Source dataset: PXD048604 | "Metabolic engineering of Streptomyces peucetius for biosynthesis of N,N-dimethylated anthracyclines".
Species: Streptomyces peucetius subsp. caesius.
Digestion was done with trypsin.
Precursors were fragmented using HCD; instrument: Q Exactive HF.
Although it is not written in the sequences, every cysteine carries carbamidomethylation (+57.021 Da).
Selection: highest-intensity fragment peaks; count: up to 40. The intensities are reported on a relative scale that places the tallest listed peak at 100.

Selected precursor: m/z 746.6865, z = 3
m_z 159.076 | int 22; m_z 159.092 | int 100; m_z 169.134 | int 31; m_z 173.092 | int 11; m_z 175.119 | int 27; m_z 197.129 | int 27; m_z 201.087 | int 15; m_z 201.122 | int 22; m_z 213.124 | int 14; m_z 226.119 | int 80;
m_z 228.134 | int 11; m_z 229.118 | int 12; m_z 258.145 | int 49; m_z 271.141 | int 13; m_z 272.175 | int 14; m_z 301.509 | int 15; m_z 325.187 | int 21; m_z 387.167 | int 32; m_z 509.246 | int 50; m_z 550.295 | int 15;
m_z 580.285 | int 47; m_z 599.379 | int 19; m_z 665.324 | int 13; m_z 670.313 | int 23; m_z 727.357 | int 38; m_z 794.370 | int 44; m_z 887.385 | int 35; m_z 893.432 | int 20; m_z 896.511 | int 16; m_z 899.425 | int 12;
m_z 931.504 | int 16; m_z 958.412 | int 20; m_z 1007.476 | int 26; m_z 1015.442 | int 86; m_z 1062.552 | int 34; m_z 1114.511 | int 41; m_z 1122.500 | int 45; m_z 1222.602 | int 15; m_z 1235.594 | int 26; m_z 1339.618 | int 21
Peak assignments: 175.119 y1 +R, 509.246 y4 +GYN, 580.285 y5 +A, 727.357 y6 +F, 887.385 y7 +C, 958.412 y8 +A, 1015.442 y9 +G, 1114.511 y10 +V, 1339.618 y12 +PQ, 670.313 y12^2, 201.087 b2 +AE, 387.167 b3 +W, 899.425 b9, 173.092 a2, 226.119 int(PQ), 228.134 int(QV), 325.187 int(PQV), 159.092 immonium W
Candidates: {"AEWLGDVGAPQVGACFAGYNR": "99%"}
PTMs: only the fixed ones
Molecular formula: C99H144N28O30S
Error: +2.4 ppm
Intensity explained: 57%
Order taken from the database: A1-E2, L4-A9, P10-Q11, G18-N20
Probably co-isolated: TGVLDNVEDEVFR/2 at m/z 746.87, with 159.076 b2, 258.145 b3, 550.295 y4, 665.324 y5, 794.370 y6, 893.432 y7, 1007.476 y8, 1122.500 y9, 1235.594 y10